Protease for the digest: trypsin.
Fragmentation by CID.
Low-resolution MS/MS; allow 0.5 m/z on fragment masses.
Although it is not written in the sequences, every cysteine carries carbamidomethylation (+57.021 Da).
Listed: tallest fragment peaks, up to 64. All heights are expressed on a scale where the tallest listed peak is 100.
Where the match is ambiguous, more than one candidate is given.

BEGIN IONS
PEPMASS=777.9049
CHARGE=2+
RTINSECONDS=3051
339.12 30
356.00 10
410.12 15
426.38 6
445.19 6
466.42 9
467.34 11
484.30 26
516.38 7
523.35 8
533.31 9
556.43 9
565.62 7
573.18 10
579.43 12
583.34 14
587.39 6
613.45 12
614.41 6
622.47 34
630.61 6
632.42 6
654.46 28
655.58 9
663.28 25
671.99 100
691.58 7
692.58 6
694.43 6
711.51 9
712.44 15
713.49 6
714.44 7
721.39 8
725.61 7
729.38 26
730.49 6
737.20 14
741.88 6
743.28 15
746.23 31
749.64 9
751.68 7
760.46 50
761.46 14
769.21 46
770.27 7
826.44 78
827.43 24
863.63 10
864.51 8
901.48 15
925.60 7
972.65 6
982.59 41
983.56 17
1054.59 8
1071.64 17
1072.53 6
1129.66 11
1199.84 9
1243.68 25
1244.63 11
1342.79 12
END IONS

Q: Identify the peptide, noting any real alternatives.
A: IVVNM[Oxidation]GVGDAVQNSK[Label:13C(6)15N(2)]
Confidence: very strong

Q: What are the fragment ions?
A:
m/z 339.12: y3-NH3
m/z 356.00: y3
m/z 426.38: b4
m/z 467.34: y4-NH3
m/z 484.30: y4
m/z 556.43: b5-NH3 or y11-H2O++
m/z 573.18: b5
m/z 583.34: y5
m/z 613.45: b6-NH3 or y12-H2O++
m/z 622.47: y12++
m/z 654.46: y6
m/z 655.58: y6 13C
m/z 671.99: y13++
m/z 711.51: b7-H2O
m/z 712.44: b7-NH3 or y14-H2O++
m/z 721.39: y14++
m/z 729.38: b7
m/z 730.49: b7 13C
m/z 769.21: precursor-H2O++
m/z 826.44: y8
m/z 827.43: y8 13C
m/z 901.48: b9
m/z 925.60: y9
m/z 972.65: b10
m/z 982.59: y10
m/z 983.56: y10 13C
m/z 1054.59: b11-NH3
m/z 1071.64: b11
m/z 1072.53: b11 13C
m/z 1129.66: y11
m/z 1199.84: b12
m/z 1243.68: y12
m/z 1244.63: y12 13C
m/z 1342.79: y13

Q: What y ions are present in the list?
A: y3, y4, y5, y6, y8, y9, y10, y11, y12, y13 and y14.

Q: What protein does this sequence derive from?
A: Large ribosomal subunit protein uL5 (rplE, A6QJ80), residues 34 to 48.